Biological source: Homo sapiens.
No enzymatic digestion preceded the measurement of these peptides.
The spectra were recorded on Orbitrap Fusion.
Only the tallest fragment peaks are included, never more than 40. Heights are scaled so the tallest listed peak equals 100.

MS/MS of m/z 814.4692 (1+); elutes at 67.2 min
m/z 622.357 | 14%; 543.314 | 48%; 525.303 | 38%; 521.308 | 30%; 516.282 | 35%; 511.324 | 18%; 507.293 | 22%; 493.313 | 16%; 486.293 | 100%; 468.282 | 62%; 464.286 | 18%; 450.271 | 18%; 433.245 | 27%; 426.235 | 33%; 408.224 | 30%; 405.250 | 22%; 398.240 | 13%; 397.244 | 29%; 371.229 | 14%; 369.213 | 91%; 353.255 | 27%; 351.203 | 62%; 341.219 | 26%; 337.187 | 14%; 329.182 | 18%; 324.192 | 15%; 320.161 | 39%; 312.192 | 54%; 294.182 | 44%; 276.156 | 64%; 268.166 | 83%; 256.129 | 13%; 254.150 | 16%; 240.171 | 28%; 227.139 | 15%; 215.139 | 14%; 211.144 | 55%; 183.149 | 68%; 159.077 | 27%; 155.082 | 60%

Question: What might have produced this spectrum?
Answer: ASIGPLTGV
Confidence: almost certain, 99%

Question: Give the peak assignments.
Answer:
486.293,y5
369.213,int. GPLT
268.166,int. IGP
276.156,y3
468.282,y5-18
312.192,int. PLT
543.314,y6
294.182,int. PLT-18
525.303,y6-18
426.235,b5
408.224,b5-18
521.308,b6-18
159.077,b2
329.182,b4
371.229,y4-18
622.357,b7-18
398.240,a5

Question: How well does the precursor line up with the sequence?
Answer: Expected m/z 814.4669; deviation +2.8 ppm.

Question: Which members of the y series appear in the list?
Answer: y3, y5 and y6.